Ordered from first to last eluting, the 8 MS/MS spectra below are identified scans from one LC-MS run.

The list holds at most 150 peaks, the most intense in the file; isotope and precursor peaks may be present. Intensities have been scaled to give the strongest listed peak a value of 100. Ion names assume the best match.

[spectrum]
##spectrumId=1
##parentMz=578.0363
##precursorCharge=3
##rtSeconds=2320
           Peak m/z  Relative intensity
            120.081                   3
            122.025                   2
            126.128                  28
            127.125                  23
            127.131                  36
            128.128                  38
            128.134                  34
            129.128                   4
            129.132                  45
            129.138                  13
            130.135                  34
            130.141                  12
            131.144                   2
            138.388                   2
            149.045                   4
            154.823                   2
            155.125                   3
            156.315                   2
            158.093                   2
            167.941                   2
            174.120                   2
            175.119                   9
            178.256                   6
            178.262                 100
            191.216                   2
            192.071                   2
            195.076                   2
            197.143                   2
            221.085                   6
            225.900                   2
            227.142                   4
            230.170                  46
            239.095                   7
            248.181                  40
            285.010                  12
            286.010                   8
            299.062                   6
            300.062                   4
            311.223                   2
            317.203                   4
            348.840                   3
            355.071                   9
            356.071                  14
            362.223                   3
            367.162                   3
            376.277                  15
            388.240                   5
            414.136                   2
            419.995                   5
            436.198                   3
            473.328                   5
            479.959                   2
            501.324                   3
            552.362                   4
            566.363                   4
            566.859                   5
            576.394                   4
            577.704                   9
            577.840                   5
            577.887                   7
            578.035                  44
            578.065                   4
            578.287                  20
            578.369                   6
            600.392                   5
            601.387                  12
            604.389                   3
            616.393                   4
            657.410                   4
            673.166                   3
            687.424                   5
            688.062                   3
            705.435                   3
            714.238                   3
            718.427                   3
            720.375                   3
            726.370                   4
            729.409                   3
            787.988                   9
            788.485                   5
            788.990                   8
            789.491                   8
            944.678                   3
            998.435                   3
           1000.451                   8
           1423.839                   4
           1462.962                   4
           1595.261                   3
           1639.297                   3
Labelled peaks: 126.128 is reporter | 127.125 is reporter | 127.131 is reporter | 128.128 is reporter | 128.134 is reporter | 129.128 is reporter | 129.132 is reporter | 129.138 is reporter | 130.135 is reporter | 130.141 is reporter | 131.144 is reporter | 230.170 is intact tag | 317.203 is b1 | 376.277 is y1 | 388.240 is b2 | 473.328 is a3 | 501.324 is b3 | 566.363 is b7^2 | 566.859 is y6^2 | 578.035 is precursor^3 | 578.369 is precursor^3 iso1 | 600.392 is b4 | 601.387 is y3 | 616.393 is y7^2 | 687.424 is b5
Call: (tmt)-SALVSSK(tmt)PQK(tmt) (good)
Molecular formula: C69[13C]12H141N16[15N]3O21 | Precursor mass error: +0.4 ppm | Matched intensity: 50% | From protein: Chromosome alignment-maintaining phosphoprotein 1 (Champ1, A0A9J7EZD3) | Species: Cricetulus griseus | Precursor neutral mass: 1731.087 Da

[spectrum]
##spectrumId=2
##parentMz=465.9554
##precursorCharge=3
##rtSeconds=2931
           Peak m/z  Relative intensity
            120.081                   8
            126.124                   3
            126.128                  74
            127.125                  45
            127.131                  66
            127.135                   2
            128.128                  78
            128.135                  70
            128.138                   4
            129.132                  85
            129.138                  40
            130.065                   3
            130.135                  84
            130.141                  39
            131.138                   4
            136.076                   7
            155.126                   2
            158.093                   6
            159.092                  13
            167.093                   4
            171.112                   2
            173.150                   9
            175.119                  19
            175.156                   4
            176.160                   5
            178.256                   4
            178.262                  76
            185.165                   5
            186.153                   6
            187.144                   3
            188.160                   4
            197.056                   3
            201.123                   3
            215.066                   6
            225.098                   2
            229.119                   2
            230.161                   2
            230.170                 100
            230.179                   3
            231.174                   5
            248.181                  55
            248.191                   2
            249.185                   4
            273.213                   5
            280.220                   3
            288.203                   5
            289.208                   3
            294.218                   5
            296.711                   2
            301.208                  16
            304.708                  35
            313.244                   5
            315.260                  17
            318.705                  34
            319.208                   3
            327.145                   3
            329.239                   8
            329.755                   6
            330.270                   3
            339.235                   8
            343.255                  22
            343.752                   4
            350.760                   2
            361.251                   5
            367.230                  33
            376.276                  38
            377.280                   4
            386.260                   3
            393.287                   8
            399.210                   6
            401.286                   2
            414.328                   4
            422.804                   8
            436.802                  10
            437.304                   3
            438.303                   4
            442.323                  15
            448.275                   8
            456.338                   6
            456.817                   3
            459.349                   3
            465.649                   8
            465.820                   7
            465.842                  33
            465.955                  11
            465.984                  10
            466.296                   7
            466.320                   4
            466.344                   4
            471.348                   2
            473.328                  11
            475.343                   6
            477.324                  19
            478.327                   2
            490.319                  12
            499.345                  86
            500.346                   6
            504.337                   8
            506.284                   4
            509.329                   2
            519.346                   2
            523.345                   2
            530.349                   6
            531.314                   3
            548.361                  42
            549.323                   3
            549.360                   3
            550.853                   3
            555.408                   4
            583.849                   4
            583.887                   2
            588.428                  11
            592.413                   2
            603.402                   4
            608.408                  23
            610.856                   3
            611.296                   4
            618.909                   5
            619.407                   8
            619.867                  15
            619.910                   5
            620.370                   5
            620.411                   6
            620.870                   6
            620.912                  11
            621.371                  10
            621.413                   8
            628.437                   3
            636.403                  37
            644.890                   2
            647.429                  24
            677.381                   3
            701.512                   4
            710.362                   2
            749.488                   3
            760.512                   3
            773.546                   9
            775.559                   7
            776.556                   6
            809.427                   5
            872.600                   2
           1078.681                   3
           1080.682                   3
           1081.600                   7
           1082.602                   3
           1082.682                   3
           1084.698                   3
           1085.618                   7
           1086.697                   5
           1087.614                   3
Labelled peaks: 126.124 is reporter | 126.128 is reporter | 127.125 is reporter | 127.131 is reporter | 127.135 is reporter | 128.128 is reporter | 128.135 is reporter | 128.138 is reporter | 129.132 is reporter | 129.138 is reporter | 130.135 is reporter | 130.141 is reporter | 131.138 is reporter | 136.076 is immonium Y | 158.093 is y1-NH3 | 159.092 is immonium W | 175.119 is y1 | 230.170 is intact tag | 231.174 is intact tag iso1 | 294.218 is b1^2 | 343.752 is b2^2 | 393.287 is b3^2 | 436.802 is b4^2 | 437.304 is b4^2 iso1 | 465.955 is precursor^3 | 509.329 is b5-H2O^2 | 611.296 is y4 | 710.362 is y5 | 809.427 is y6 | 872.600 is b4
Call: (tmt)-K(tmt)VVSYWR (good)
Molecular formula: C61[13C]8H108N14[15N]2O14 | Precursor mass error: +0.3 ppm | Matched intensity: 42% | Precursor neutral mass: 1394.844 Da

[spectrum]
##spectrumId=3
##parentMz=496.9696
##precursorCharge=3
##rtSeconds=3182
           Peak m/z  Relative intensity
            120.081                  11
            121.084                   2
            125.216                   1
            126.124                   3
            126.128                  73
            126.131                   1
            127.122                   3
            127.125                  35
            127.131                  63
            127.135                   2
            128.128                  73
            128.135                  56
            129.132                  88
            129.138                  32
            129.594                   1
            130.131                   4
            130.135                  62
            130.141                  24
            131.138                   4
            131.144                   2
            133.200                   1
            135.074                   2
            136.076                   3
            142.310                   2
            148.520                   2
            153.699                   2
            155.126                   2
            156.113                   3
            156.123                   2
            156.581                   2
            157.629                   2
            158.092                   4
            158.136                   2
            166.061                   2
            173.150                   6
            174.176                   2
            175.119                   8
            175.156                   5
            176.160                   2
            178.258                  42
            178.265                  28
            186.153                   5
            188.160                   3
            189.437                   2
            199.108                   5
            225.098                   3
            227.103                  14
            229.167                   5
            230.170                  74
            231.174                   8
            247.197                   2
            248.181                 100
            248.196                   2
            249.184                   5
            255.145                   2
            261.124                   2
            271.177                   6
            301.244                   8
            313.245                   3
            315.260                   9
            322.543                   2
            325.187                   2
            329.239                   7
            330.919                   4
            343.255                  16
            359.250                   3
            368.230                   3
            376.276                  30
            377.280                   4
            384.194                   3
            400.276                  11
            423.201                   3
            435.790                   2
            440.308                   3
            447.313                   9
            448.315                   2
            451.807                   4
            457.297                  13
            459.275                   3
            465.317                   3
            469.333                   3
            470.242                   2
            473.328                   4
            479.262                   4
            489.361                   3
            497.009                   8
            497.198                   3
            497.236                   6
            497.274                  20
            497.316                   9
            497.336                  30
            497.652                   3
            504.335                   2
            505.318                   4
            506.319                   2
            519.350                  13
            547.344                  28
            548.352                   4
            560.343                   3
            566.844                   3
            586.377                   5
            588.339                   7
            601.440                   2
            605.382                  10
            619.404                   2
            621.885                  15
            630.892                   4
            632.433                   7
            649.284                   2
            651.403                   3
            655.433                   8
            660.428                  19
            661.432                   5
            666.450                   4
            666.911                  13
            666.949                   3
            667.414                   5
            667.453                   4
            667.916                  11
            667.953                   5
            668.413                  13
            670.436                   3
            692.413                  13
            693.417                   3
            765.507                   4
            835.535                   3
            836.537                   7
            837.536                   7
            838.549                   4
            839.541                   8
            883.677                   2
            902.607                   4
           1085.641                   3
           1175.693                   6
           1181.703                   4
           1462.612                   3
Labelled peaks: 120.081 is immonium F | 121.084 is immonium F iso1 | 126.124 is reporter | 126.128 is reporter | 126.131 is reporter | 127.122 is reporter | 127.125 is reporter | 127.131 is reporter | 127.135 is reporter | 128.128 is reporter | 128.135 is reporter | 129.132 is reporter | 129.138 is reporter | 130.131 is reporter | 130.135 is reporter | 130.141 is reporter | 131.138 is reporter | 131.144 is reporter | 230.170 is intact tag | 231.174 is intact tag iso1 | 315.260 is a1 | 343.255 is b1 | 359.250 is y1-NH3 | 376.276 is y1 | 377.280 is y1 iso1 | 400.276 is b2 | 447.313 is y2 | 448.315 is y2 iso1 | 519.350 is a3 | 547.344 is b3 | 548.352 is b3 iso1 | 605.382 is y4 | 632.433 is a4 | 660.428 is b4 | 661.432 is b4 iso1 | 692.413 is y5 | 693.417 is y5 iso1
Call: (tmt)-LGFLHSGTAK(tmt) (firm)
Molecular formula: C63[13C]8H115N15[15N]2O17 | Precursor mass error: +0.3 ppm | Matched intensity: 57% | Precursor neutral mass: 1487.887 Da

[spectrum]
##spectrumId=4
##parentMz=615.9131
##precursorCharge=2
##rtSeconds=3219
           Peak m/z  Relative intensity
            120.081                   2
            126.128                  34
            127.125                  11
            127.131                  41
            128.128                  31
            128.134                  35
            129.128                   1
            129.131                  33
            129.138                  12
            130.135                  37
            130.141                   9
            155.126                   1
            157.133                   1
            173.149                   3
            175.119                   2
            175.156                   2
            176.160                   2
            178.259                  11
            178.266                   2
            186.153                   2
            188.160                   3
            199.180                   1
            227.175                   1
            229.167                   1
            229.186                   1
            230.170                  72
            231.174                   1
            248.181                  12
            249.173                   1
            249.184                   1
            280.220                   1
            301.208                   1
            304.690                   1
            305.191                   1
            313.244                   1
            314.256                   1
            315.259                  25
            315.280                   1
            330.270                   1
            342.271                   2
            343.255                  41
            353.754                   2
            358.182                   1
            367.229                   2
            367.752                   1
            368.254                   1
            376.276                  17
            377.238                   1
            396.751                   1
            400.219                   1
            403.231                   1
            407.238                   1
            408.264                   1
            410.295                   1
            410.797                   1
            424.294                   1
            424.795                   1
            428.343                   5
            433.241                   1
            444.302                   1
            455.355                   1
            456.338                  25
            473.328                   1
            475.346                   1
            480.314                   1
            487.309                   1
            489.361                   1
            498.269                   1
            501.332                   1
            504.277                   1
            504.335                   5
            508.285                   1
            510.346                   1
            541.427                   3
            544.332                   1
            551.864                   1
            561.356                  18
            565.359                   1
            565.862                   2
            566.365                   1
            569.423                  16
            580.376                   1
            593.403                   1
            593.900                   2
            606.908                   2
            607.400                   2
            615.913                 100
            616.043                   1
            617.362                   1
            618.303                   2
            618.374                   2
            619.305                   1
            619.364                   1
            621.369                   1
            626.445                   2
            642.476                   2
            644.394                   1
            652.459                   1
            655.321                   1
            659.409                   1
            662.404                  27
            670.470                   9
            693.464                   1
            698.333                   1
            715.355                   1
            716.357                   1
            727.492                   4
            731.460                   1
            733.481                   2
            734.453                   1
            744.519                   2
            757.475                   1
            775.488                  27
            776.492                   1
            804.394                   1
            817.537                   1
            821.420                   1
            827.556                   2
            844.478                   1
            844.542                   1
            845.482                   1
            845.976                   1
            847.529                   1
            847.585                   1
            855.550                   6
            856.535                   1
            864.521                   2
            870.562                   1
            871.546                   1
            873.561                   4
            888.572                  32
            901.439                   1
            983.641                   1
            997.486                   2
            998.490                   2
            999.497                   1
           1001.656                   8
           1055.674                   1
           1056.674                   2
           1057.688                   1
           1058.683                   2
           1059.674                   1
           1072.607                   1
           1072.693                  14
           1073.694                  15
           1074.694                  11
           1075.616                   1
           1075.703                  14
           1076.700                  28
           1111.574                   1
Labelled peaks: 126.128 is reporter | 127.125 is reporter | 127.131 is reporter | 128.128 is reporter | 128.134 is reporter | 129.128 is reporter | 129.131 is reporter | 129.138 is reporter | 130.135 is reporter | 130.141 is reporter | 199.180 is int(IL-CO) | 227.175 is int(IL) | 230.170 is intact tag | 231.174 is intact tag iso1 | 315.259 is a1 | 343.255 is b1 | 376.276 is y1 | 400.219 is int(LTGQ) | 428.343 is a2 | 456.338 is b2 | 487.309 is y2-NH3 | 504.335 is y2 | 541.427 is a3 | 544.332 is y3-NH3 | 561.356 is y3 | 569.423 is b3 | 606.908 is precursor-H2O^2 | 607.400 is precursor-NH3^2 | 615.913 is precursor^2 | 642.476 is a4 | 644.394 is y4-H2O | 652.459 is b4-H2O | 662.404 is y4 | 670.470 is b4 | 727.492 is b5 | 757.475 is y5-H2O | 775.488 is y5 | 776.492 is y5 iso1 | 827.556 is a6 | 855.550 is b6 | 870.562 is y6-H2O | 871.546 is y6-NH3 | 888.572 is y6
Call: (tmt)-IILTGQK(tmt) (firm)
Molecular formula: C51[13C]8H105N11[15N]2O14 | Precursor mass error: +0.3 ppm | Matched intensity: 75% | From protein: Deubiquitinating protein VCPIP1 (Vcpip1, A0A8C2LPT1) | Species: Cricetulus griseus | Precursor neutral mass: 1229.812 Da
Further peaks fit a co-eluting peptide: (tmt)-FK(tmt)LPGQPPASMGR (3+, m/z 615.36): 175.119 is y1 | 618.303 is y6 | 715.355 is y7 | 847.585 is b3 | 997.486 is y10 | 1001.656 is b5

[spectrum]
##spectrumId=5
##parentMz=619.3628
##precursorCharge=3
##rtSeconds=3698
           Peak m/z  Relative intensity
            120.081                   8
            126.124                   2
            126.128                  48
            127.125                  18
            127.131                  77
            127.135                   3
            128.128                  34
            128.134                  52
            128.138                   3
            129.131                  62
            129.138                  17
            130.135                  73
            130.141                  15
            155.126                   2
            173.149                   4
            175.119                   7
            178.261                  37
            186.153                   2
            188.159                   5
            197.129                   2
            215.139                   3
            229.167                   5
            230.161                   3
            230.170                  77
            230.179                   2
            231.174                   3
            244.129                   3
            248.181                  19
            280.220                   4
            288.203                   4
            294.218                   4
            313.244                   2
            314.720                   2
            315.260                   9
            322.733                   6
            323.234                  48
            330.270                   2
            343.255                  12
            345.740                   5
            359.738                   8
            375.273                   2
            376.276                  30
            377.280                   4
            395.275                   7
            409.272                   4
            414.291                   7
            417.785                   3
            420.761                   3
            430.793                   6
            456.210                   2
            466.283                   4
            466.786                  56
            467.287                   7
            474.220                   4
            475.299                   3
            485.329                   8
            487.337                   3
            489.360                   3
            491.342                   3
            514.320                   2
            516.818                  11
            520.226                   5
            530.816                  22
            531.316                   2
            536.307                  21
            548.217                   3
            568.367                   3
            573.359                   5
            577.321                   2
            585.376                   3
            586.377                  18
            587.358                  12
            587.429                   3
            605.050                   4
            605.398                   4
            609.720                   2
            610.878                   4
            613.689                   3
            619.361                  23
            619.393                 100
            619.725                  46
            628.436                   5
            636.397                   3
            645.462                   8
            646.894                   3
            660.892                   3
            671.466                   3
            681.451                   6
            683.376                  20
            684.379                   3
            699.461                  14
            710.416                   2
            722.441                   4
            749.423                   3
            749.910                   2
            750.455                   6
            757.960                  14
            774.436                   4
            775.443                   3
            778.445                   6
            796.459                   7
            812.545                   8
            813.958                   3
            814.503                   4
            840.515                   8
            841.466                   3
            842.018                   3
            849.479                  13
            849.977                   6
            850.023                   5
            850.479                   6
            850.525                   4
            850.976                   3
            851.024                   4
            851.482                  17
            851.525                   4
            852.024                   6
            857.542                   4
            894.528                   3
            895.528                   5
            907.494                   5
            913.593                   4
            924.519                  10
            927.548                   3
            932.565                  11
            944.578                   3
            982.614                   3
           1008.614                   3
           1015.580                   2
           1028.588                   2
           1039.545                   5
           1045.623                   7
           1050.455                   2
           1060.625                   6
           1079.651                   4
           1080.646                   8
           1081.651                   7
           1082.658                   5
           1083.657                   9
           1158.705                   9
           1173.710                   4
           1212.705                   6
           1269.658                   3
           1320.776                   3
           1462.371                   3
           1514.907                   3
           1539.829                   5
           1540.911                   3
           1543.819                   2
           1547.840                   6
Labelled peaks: 120.081 is immonium F | 126.124 is reporter | 126.128 is reporter | 127.125 is reporter | 127.131 is reporter | 127.135 is reporter | 128.128 is reporter | 128.134 is reporter | 128.138 is reporter | 129.131 is reporter | 129.138 is reporter | 130.135 is reporter | 130.141 is reporter | 230.170 is intact tag | 231.174 is intact tag iso1 | 294.218 is b1^2 | 359.738 is b2^2 | 376.276 is y1 | 377.280 is y1 iso1 | 409.272 is b3^2 | 466.786 is b4^2 | 467.287 is b4^2 iso1 | 530.816 is b5^2 | 531.316 is b5^2 iso1 | 536.307 is y2 | 587.358 is b6^2 | 587.429 is b1 | 613.689 is precursor-NH3^3 | 619.361 is precursor^3 | 660.892 is b7^2 | 683.376 is y3 | 684.379 is y3 iso1 | 778.445 is y4-H2O | 796.459 is y4 | 907.494 is y5-NH3 | 924.519 is y5 | 932.565 is b4 | 1039.545 is y6 | 1060.625 is b5 | 1173.710 is b6 | 1269.658 is y8 | 1320.776 is b7
Call: (tmt)-K(tmt)MVDQLFC(cam)K(tmt) (firm)
Molecular formula: C75[13C]12H145N16[15N]3O20S2 | Precursor mass error: -0.1 ppm | Matched intensity: 51% | Precursor neutral mass: 1855.067 Da
Further peaks fit a co-eluting peptide: (tmt)-IAATILTSPDLRK(tmt) (3+, m/z 619.72): 414.291 is b2 | 485.329 is b3 | 586.377 is b4 | 645.462 is y3 | 699.461 is b5 | 812.545 is b6 | 857.542 is y5 | 913.593 is b7 | 944.578 is y6 | 1045.623 is y7 | 1158.705 is y8 | 1212.705 is b10 | 1514.907 is y12

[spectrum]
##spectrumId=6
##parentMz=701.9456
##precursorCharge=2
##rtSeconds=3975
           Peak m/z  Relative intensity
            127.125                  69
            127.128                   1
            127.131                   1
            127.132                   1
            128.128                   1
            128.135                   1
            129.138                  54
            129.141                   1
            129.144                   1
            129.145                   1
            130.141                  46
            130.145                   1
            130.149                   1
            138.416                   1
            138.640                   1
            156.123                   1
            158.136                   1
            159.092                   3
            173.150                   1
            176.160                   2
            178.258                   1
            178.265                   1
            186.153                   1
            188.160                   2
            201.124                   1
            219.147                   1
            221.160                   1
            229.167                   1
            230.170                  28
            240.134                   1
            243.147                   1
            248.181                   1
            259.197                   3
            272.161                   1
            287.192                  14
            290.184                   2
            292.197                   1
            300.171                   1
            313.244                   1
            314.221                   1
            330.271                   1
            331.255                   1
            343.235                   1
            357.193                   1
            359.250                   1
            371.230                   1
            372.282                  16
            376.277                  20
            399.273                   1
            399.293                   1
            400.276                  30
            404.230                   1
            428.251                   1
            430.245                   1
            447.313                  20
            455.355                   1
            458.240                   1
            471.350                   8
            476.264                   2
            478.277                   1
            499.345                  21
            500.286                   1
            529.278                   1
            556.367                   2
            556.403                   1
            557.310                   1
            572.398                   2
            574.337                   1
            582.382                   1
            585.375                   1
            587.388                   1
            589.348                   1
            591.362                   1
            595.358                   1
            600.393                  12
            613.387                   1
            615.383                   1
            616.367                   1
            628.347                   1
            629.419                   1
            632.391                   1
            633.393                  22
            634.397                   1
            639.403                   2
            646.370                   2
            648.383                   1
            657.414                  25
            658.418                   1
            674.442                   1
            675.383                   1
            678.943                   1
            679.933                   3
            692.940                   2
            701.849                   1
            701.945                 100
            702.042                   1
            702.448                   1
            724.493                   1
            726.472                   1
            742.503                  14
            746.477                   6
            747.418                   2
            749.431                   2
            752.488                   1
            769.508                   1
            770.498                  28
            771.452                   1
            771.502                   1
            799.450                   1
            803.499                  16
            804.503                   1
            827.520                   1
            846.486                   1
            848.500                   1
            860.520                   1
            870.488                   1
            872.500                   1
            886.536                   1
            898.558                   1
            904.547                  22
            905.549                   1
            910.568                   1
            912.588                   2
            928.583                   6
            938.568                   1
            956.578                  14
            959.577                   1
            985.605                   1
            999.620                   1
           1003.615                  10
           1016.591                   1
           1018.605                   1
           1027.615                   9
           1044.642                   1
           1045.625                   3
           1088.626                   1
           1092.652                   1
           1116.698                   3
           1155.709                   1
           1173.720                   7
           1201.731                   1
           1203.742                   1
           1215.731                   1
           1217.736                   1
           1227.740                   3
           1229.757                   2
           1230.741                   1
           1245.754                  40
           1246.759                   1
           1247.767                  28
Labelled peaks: 127.125 is reporter | 127.128 is reporter | 127.131 is reporter | 127.132 is reporter | 128.128 is reporter | 128.135 is reporter | 129.138 is reporter | 129.141 is reporter | 129.144 is reporter | 129.145 is reporter | 130.141 is reporter | 130.145 is reporter | 130.149 is reporter | 159.092 is immonium W | 201.124 is int(VT) | 230.170 is intact tag | 259.197 is a1 | 272.161 is int(TGL) | 287.192 is b1 | 300.171 is int(LW) | 357.193 is int(GLW) | 359.250 is y1-NH3 | 371.230 is int(LVTG) | 372.282 is a2 | 376.277 is y1 | 400.276 is b2 | 447.313 is y2 | 458.240 is int(TGLW) | 471.350 is a3 | 499.345 is b3 | 572.398 is a4 | 582.382 is b4-H2O | 600.393 is b4 | 615.383 is y3-H2O | 616.367 is y3-NH3 | 629.419 is a5 | 633.393 is y3 | 634.397 is y3 iso1 | 639.403 is b5-H2O | 657.414 is b5 | 658.418 is b5 iso1 | 692.940 is precursor-H2O^2 | 701.945 is precursor^2 | 702.448 is precursor^2 iso1 | 742.503 is a6 | 746.477 is y4 | 752.488 is b6-H2O | 770.498 is b6 | 771.502 is b6 iso1 | 803.499 is y5 | 804.503 is y5 iso1 | 886.536 is y6-H2O | 904.547 is y6 | 905.549 is y6 iso1 | 928.583 is a7 | 938.568 is b7-H2O | 956.578 is b7 | 985.605 is y7-H2O | 999.620 is a8 | 1003.615 is y7 | 1027.615 is b8 | 1116.698 is y8
Call: (tmt)-GLVTGLWAK(tmt) (firm)
Molecular formula: C61[13C]8H113N13[15N]2O15 | Precursor mass error: +1.2 ppm | Matched intensity: 81% | From protein: Hemoglobin subunit beta (LOC100767796, G3ICM5) | Species: Cricetulus griseus | Precursor neutral mass: 1401.877 Da

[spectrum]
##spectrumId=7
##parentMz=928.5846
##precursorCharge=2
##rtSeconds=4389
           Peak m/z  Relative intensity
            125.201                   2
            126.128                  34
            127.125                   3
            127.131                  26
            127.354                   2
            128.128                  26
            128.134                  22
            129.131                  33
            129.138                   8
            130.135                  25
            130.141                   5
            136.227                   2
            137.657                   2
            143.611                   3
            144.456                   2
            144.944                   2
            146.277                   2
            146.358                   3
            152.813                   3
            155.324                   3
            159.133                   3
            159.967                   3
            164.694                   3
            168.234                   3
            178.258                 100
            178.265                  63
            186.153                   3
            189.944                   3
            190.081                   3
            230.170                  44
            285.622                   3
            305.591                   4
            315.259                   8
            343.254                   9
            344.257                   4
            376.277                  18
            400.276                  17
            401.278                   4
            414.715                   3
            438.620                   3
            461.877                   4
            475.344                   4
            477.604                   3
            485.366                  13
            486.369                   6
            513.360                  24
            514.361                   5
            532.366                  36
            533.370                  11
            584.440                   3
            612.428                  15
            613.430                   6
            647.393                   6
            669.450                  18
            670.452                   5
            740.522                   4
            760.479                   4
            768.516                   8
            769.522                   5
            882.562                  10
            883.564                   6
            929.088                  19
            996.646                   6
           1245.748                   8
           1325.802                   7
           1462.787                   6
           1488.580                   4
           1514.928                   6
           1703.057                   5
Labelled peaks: 126.128 is reporter | 127.125 is reporter | 127.131 is reporter | 128.128 is reporter | 128.134 is reporter | 129.131 is reporter | 129.138 is reporter | 130.135 is reporter | 130.141 is reporter | 230.170 is intact tag | 315.259 is a1 | 343.254 is b1 | 344.257 is b1 iso1 | 376.277 is y1 | 400.276 is b2 | 401.278 is b2 iso1 | 475.344 is y2 | 485.366 is a3 | 486.369 is a3 iso1 | 513.360 is b3 | 514.361 is b3 iso1 | 532.366 is y3 | 533.370 is y3 iso1 | 612.428 is b4 | 613.430 is b4 iso1 | 647.393 is y4 | 669.450 is b5 | 670.452 is b5 iso1 | 740.522 is a6 | 760.479 is y5 | 768.516 is b6 | 769.522 is b6 iso1 | 882.562 is b7 | 883.564 is b7 iso1 | 1325.802 is y11-H2O
Call: (tmt)-LGLVGVNLTLDGVK(tmt) (firm)
Molecular formula: C79[13C]8H152N18[15N]2O23 | Precursor mass error: -0.1 ppm | Matched intensity: 62% | Precursor neutral mass: 1855.155 Da

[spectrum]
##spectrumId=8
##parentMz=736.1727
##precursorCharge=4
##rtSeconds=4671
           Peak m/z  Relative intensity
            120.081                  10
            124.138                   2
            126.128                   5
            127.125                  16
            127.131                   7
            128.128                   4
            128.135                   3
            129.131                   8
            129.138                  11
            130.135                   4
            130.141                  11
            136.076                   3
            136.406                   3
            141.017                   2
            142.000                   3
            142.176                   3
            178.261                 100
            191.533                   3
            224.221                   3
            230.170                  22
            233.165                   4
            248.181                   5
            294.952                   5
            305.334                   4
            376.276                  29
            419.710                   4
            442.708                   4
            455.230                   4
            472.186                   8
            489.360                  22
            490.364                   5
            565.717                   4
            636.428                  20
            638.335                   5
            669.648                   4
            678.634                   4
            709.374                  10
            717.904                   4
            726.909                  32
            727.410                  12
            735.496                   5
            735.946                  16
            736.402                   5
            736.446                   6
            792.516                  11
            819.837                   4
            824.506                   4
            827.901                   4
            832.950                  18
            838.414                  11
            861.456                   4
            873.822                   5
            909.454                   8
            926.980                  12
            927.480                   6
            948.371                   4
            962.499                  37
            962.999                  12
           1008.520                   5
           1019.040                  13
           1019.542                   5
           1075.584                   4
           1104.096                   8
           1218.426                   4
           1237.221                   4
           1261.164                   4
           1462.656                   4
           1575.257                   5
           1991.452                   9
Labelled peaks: 120.081 is immonium F | 126.128 is reporter | 127.125 is reporter | 127.131 is reporter | 128.128 is reporter | 128.135 is reporter | 129.131 is reporter | 129.138 is reporter | 130.135 is reporter | 130.141 is reporter | 136.076 is immonium Y | 230.170 is intact tag | 376.276 is y1 | 472.186 is int(PDGMA) | 489.360 is y2 | 490.364 is y2 iso1 | 636.428 is y3 | 638.335 is b4 | 709.374 is b5 | 717.904 is b10-H2O^2 | 726.909 is b10^2 | 727.410 is b10^2 iso1 | 792.516 is y5 | 832.950 is b12^2 | 838.414 is b6 | 861.456 is b13^2 | 909.454 is b7 | 926.980 is b14^2 | 927.480 is b14^2 iso1 | 962.499 is b15^2 | 962.999 is b15^2 iso1 | 1008.520 is b8 | 1019.040 is b16^2 | 1019.542 is b16^2 iso1 | 1075.584 is b17^2 | 1104.096 is b18^2
Call: (tmt)-YSSAAEAVSK(tmt)PDGMAILGVFLK(tmt) (firm)
Molecular formula: C126[13C]12H224N27[15N]3O37S | Precursor mass error: +0.5 ppm | Matched intensity: 62% | Precursor neutral mass: 2940.662 Da

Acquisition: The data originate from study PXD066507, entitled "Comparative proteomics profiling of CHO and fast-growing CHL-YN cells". The sample was taken from Cricetulus griseus. Sample conditions: tmt channels: CHO-K1-IgG cells, CHL-YN-IgG cells, lung tissue (triplicates); fraction: 23. enzyme=trypsin. Mass spectrometer: Orbitrap Fusion Lumos. Fragmentation method: HCD.